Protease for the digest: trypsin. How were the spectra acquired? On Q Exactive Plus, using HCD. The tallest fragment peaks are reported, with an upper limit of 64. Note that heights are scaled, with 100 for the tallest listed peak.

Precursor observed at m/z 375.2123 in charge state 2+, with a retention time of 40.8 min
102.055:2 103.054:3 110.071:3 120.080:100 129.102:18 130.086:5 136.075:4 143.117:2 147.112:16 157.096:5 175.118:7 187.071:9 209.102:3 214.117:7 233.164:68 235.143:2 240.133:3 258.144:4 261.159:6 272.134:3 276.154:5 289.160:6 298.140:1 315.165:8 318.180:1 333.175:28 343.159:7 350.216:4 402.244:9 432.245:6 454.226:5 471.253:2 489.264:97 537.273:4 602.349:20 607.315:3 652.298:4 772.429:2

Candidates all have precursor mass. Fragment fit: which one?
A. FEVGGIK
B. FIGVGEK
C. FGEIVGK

Candidate B. b and y ions with a match: 2 for A, 8 for B and 2 for C.

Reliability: 99%
Ion assignments:
imm. E	102.055
imm. F	120.080
y1-H2O	129.102
y1-NH3	130.086
y1	147.112
int GV	157.096
int GE	187.071
int GVG	214.117
a2	233.164
y2-H2O	258.144
b2	261.159
y2	276.154
y3-H2O	315.165
b3	318.180
y3	333.175
int GVGE	343.159
y4	432.245
y5-H2O	471.253
y5	489.264
y6	602.349